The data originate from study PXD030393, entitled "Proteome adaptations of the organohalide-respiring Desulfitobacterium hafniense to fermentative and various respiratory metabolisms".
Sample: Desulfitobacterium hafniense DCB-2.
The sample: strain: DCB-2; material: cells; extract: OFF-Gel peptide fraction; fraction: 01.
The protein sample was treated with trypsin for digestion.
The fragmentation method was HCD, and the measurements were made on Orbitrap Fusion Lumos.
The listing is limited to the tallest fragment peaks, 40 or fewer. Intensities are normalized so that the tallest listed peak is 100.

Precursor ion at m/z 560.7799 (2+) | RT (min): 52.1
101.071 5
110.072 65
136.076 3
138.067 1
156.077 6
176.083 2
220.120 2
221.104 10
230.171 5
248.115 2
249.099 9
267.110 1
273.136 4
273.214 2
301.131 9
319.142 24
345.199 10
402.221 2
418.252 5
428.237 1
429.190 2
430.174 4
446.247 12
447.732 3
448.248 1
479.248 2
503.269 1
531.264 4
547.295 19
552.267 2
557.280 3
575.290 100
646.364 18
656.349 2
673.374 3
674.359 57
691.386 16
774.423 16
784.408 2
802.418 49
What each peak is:
319.142	y2 +HY
345.199	b1 +(tmt)-D
446.247	b2 +T
575.290	b3 +E
674.359	b4 +V
802.418	b5 +Q
301.131	y2-H2O
429.190	y3-H2O
430.174	y3-NH3
428.237	b2-H2O
557.280	b3-H2O
656.349	b4-H2O
784.408	b5-H2O
418.252	a2
547.295	a3
646.364	a4
774.423	a5
552.267	p-NH3 2+
101.071	imm. Q
110.072	imm. H
136.076	imm. Y
230.171	intact tag
Best match: (tmt)-DTEVQHY
P(correct): 0.99
Modified residues: a TMT 6/10/11-plex tag on the N-terminus
Monoisotopic mass: 1119.5399 Da
Backbone bonds with an ion: 5 of 6
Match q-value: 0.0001
Protein: ABC transporter related (Dhaf_4465, B8FVR6)
Residues: 643-649
Organism: Desulfitobacterium hafniense
Observed mass: 1119.545 Da